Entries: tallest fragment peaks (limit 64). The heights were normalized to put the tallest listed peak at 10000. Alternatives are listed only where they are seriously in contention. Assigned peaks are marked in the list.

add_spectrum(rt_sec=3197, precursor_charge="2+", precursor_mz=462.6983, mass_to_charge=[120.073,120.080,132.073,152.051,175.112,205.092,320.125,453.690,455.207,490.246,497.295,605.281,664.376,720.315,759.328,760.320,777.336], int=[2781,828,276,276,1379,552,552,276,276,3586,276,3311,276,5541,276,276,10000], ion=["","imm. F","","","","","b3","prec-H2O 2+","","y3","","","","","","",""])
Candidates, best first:
* FGDDWER: 80%
* anything else: 20%
Neutral mass: 923.382 Da

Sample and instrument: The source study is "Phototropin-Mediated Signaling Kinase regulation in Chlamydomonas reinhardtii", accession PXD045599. Species: Chlamydomonas reinhardtii. Digested with trypsin. The instrument was TripleTOF 5600.